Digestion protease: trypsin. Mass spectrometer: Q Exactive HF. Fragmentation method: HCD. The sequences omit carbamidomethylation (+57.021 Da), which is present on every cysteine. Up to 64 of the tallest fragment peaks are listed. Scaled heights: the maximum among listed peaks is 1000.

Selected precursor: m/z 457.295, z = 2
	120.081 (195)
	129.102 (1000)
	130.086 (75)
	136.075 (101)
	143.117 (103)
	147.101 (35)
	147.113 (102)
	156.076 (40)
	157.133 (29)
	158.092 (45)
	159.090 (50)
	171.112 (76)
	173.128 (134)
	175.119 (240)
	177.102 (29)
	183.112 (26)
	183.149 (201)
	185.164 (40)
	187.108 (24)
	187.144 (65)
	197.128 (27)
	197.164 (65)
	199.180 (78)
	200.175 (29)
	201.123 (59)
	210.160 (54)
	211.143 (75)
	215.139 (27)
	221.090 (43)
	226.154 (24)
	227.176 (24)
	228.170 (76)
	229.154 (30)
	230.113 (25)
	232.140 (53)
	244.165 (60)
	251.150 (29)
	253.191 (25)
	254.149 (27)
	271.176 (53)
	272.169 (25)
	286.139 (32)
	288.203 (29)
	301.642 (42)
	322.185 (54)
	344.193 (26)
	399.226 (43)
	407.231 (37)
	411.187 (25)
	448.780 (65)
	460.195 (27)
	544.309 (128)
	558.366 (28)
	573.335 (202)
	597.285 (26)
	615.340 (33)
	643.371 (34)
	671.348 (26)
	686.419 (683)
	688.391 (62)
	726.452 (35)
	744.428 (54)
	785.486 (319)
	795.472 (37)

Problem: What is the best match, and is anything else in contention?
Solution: KVLDGILR (0.99)

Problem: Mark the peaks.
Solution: 686.419 y6, 785.486 y7, 175.119 y1, 573.335 y5, 228.170 b2, 211.143 b2-NH3, 448.780 prec-NH3++, 210.160 b2-H2O, 271.176 y2-NH3, 158.092 y1-NH3, 399.226 internal-LDGI, 286.139 internal-LDG, 288.203 y2, 200.175 a2

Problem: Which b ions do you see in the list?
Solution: b2.

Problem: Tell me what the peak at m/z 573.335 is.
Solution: Peak at m/z 573.335, assigned y5: the last 5 residues (DGILR), charge 1+.

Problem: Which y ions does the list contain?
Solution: y1, y2, y5, y6 and y7.